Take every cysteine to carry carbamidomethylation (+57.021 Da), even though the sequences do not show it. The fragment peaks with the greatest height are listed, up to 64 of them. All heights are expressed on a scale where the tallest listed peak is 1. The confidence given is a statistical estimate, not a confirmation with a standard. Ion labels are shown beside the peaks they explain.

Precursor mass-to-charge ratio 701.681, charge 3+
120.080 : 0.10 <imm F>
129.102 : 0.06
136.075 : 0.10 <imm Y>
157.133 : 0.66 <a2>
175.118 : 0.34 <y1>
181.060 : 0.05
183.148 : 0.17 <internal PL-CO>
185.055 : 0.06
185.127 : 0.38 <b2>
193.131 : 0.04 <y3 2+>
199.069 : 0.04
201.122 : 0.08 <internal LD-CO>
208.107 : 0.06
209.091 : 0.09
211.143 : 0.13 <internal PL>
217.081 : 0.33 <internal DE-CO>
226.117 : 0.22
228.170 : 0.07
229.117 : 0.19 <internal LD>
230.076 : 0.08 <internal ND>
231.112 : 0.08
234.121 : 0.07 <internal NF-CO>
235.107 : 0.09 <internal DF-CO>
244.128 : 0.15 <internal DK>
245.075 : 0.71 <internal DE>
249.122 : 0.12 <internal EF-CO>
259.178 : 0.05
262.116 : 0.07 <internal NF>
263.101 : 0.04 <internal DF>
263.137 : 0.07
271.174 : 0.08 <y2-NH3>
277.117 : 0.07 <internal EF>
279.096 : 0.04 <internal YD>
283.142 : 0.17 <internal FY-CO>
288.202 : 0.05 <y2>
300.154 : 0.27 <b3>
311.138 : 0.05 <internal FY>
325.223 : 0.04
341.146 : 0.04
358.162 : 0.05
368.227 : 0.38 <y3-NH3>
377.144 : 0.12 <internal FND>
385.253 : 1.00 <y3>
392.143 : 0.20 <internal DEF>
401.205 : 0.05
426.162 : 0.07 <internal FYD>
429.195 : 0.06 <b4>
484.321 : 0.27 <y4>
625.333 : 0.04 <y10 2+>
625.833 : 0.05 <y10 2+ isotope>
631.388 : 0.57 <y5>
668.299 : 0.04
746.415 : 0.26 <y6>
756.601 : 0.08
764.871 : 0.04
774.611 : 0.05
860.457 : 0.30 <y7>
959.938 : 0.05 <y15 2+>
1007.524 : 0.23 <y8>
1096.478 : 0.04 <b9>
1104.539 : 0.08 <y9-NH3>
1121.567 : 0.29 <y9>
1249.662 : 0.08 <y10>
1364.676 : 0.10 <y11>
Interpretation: ALDEFYDKNFNDFVPLR (confident, 99%)
Modified residues: none; Elemental formula: C98H139N23O29; Explained intensity: 87%; Cleavages seen: 14 of 16; Order not shown by the fragments: A1-L2, F5-Y6

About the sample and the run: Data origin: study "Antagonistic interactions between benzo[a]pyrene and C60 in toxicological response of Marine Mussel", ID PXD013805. The sample was sourced from Mytilus galloprovincialis. Experimental condition: material: digestive gland. Proteins were subjected to digestion with trypsin. The instrument was LTQ Orbitrap Velos.